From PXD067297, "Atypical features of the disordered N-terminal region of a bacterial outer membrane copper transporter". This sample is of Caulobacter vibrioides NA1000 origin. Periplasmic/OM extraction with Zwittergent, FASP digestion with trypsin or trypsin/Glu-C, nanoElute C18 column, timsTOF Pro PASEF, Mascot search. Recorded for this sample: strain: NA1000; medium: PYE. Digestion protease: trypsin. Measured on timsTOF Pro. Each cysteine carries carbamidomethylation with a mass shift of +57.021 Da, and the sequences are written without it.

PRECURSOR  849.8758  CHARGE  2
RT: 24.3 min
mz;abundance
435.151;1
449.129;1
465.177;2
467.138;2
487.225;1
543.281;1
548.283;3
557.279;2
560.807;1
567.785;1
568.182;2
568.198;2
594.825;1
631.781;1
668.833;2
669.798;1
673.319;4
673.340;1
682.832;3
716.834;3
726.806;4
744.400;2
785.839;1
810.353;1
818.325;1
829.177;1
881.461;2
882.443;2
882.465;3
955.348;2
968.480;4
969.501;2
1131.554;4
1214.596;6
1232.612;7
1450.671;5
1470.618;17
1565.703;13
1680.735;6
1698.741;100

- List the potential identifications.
  IDYRPVHSYTMSDD
Estimated probability: 99%

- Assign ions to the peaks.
  435.151 → int(TMSD)
449.129 → y4-H2O
467.138 → y4
487.225 → int(VHSY)
548.283 → b4
557.279 → b9-H2O++
568.198 → y5
673.319 → b11-H2O++
716.834 → b12-H2O++
726.806 → y12-H2O++
744.400 → b6
881.461 → b7
882.465 → b7 isotope
955.348 → y8
968.480 → b8
1131.554 → b9
1214.596 → b10-H2O
1232.612 → b10
1450.671 → b12
1470.618 → y12
1565.703 → b13
1698.741 → prec